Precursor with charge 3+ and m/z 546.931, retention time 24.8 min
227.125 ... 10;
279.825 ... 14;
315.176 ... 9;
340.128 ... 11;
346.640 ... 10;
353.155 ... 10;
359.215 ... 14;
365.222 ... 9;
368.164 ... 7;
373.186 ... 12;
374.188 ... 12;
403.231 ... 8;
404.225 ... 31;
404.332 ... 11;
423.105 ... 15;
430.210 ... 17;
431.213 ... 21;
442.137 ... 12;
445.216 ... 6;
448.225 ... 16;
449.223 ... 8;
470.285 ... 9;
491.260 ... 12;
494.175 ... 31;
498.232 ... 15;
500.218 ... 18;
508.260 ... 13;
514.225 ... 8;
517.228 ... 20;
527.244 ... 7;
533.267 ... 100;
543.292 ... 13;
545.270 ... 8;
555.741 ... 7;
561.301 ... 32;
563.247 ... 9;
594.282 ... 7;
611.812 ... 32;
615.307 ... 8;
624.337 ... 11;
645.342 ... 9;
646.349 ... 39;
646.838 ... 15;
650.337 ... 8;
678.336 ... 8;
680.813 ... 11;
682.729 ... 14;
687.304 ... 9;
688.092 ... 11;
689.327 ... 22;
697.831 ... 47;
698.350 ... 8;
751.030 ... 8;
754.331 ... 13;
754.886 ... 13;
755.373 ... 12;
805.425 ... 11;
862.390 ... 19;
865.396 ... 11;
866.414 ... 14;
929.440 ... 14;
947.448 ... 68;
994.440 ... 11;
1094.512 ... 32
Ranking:
1) MLGDKFN(deam)GELEASAR 0.95
Formula: C69H111N19O25S
Monoisotopic mass: 1637.7719 Da
Backbone bonds with an ion: 7 of 14
Ion assignments:
y5: 533.267
y9: 947.448
y13(2+): 697.831
y6: 646.349
y11(2+): 611.812
y10: 1094.512
y4: 404.225
y13-17(2+): 689.327
y9-18: 929.440
b2-18: 227.125
y3-18: 315.176
b5: 545.270

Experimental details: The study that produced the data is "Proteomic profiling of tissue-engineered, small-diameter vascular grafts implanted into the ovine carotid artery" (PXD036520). The sample analysed here came from Ovis aries. enzyme=trypsin. Analysis was carried out on timsTOF Pro.